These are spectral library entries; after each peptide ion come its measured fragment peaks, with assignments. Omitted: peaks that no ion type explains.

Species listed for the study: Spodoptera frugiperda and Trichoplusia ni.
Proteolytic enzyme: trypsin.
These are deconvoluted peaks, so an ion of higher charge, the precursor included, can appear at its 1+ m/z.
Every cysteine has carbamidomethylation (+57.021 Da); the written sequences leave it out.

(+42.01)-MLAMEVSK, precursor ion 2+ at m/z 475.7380
[129.103,7] <y1-18>
[130.086,3] <y1-17>
[146.064,24] <a1>
[147.113,6] <y1>
[157.134,17] <internal LA-28>
[174.059,21] <b1>
[175.090,9] <internal AM-28>
[185.128,14] <internal LA>
[203.085,10] <internal AM>
[216.135,4] <y2-18>
[234.145,30] <y2>
[261.090,18] <internal ME>
[287.143,27] <b2>
[332.127,22] <internal AME>
[333.213,29] <y3>
[358.177,4] <b3>
[360.162,3] <internal MEV>
[431.197,6] <internal AMEV>
[444.243,4] <y4-18>
[462.254,19] <y4>
[593.298,67] <y5>
[664.334,100] <y6>
[777.421,47] <y7>
Probability correct: 0.99